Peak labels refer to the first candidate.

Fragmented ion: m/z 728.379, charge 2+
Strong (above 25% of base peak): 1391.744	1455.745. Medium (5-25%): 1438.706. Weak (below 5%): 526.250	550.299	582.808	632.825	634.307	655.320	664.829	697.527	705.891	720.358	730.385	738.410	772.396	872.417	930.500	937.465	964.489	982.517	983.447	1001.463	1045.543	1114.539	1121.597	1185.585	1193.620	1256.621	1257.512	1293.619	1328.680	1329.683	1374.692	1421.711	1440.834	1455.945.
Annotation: y4+ at 526.250; y7+ at 872.417; y8+ at 1001.463; y9+ at 1114.539; y10+ at 1185.585; y11+ at 1256.621; b9+ at 930.500; b10+ at 1045.543; b12++ at 655.320; y8-CH4SO+ at 937.465; y8-H2O+ at 983.447; b8-CH4SO+ at 738.410; parent+ at 1455.745
Candidate peptides:
- KAAALEAM(+15.99)KDYTK - very likely, 90%
PTMs: oxidation on M8
Monoisotopic mass: 1454.7439 Da
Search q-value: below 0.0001
Protein: Stress-induced-phosphoprotein 1 (STIP1, P31948)
Precursor neutral mass: 1454.743 Da
Residues the ladder does not order: K1-A2, A7-K9, Y11-T12

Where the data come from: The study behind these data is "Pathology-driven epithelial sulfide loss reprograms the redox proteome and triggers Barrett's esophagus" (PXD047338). The sample comes from Homo sapiens. Experimental condition: material: esophageal biopsy. The enzyme used for digestion was trypsin. Instrument | timsTOF Pro 2.